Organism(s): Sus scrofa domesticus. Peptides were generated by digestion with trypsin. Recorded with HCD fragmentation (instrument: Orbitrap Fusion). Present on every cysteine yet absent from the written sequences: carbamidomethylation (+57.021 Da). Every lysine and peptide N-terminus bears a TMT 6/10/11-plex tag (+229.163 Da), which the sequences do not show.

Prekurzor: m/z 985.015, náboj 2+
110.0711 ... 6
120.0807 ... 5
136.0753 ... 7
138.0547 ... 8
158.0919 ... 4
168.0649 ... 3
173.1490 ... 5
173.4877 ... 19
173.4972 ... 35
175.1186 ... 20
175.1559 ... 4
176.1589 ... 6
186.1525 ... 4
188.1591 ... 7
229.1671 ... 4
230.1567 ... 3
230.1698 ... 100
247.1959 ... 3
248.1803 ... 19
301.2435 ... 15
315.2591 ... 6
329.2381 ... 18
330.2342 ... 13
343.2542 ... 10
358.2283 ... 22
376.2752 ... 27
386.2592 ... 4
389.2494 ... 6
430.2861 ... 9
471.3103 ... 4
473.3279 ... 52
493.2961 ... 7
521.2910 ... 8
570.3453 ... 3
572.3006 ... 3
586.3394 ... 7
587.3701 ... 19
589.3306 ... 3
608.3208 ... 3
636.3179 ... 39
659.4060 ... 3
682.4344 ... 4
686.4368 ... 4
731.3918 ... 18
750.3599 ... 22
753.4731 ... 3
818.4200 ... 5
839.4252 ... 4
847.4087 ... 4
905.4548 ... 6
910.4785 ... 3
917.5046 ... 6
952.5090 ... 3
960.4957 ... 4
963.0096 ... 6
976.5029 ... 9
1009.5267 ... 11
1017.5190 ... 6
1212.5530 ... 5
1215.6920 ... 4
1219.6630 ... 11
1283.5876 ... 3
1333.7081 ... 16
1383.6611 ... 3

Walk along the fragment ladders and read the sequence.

The precursor sits at m/z 985.015 with charge 2+, so the neutral mass is 1968.015 Da.

y series from the C-terminal end, starting value H2O + H+ (19.018):
y1 376.2752: +357.2574 = K(+229.16)
y2 473.3279: +97.0527 = P
y3 587.3701: +114.0422 = N
y4 686.4368: +99.0667 = V
y6 917.5046: +231.0678 = a gap that may be A + C(+57.02) (this step gives no order)
MH+ - last y ion: 1051.52 = a stretch that the mass alone does not identify

b series read N-terminus first; origin at a proton (1.007):
b1 329.2381: +328.2308 = V with the terminal +229.16
b2 430.2861: +101.0480 = T
b4 731.3918: +301.1057 = a gap that may be D + W (this step gives no order)
b5 818.4200: +87.0282 = S
b6 905.4548: +87.0348 = S
b8 1212.5530: +307.0982 = a gap that may be C(+57.02) + F (this step gives no order)
b9 1283.5876: +71.0346 = A

Between the cleavages of b 905.4548 and y 917.5046, by the precursor mass: 147.07 = F
Between the cleavages of b 1212.5530 and y 917.5046, by the precursor mass: 160.03 = C(+57.02)

Reading, N- to C-terminus: VT(301.1057 Da)SSFCAVNPK (unresolved stretches are given as masses).

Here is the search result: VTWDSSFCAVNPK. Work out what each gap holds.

Gap 301.1057 -> WD (301.106)
Its calculated mass is 1968.018 Da, and the precursor gives 1968.015.

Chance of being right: 0.99
Matched peaks:
120.0807 imm. F
230.1698 cleaved tag
301.2435 a1
329.2381 b1
376.2752 y1
430.2861 b2
473.3279 y2
570.3453 y3-17
587.3701 y3
686.4368 y4
731.3918 b4
818.4200 b5
905.4548 b6
917.5046 y6
976.5029 precursor-17^2
1212.5530 b8
1283.5876 b9